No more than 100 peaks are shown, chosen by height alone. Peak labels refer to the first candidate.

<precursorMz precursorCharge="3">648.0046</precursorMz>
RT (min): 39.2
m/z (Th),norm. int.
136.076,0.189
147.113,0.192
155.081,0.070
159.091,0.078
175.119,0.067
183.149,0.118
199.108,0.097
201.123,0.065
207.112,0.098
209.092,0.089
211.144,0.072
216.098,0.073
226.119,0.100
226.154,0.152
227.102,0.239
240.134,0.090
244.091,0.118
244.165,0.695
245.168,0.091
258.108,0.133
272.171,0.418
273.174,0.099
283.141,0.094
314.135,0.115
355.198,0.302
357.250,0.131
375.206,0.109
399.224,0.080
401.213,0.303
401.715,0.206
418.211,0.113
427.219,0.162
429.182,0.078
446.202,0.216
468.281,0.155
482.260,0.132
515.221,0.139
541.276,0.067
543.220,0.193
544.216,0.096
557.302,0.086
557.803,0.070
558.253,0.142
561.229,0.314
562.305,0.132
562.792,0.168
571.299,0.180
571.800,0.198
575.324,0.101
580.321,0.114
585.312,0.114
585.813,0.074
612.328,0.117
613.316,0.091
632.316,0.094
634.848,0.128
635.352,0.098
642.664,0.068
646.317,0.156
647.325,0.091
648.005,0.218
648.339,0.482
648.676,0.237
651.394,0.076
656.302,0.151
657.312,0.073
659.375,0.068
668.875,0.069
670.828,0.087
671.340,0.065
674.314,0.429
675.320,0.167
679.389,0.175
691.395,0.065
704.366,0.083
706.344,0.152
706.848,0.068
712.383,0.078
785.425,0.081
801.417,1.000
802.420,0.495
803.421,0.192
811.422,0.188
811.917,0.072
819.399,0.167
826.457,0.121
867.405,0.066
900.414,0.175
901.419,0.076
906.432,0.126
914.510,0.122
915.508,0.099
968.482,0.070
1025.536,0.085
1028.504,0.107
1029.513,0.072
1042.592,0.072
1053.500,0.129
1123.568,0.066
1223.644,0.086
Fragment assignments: 136.08 Y immonium | 147.11 y1 | 183.15 LP-CO internal | 199.11 PE-CO internal | 201.12 SL internal | 209.09 b2-NH3 | 211.14 LP internal | 226.12 b2 | 226.15 y2-H2O | 227.10 PE internal | 244.17 y2 | 245.17 y2 13C | 283.14 b3 | 314.14 PES internal | 355.20 PEK internal | 375.21 y3 | 401.21 y7 2+ | 401.72 y7 2+ 13C | 418.21 a4 | 427.22 LPES internal | 429.18 b4-NH3 | 446.20 b4 | 468.28 LPEK internal | 543.22 b5-H2O | 561.23 b5 | 562.79 b10-NH3 2+ | 571.30 b10 2+ | 571.80 b10 2+ 13C | 575.32 y5 | 634.85 y11 2+ | 635.35 y11 2+ 13C | 646.32 a6 | 647.33 a6 13C | 648.01 precursor 3+ | 648.34 precursor 3+ 13C | 648.68 precursor 3+ 13C2 | 656.30 b6-H2O | 657.31 b6-H2O 13C | 674.31 b6 | 675.32 b6 13C | 691.40 y12 2+ | 704.37 y6 | 801.42 y7 | 802.42 y7 13C | 803.42 y7 13C2 | 900.41 b8 | 901.42 b8 13C | 914.51 y8 | 915.51 y8 13C | 1028.50 b9 | 1029.51 b9 13C | 1042.59 y9 | 1123.57 b10-H2O
Leading candidate: KN[-17.0265]GYDLPEKLPESLMPK
Certainty: 75%
Could also be: none in contention

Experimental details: This sample is of Mus musculus origin. Streptavidin bead pull-down of biotinylated proteins from TurboID-MFN2 expressing cells; LC-MS/MS on Q Exactive. Conditions of this sample: strain: B16F10; material: cells; genotype: stable expression of TurboID-MFN2; extract: streptavidin pull-down of biotinylated proteins. Enzyme used for proteolysis: trypsin. Instrument: Q Exactive (fragmentation by HCD).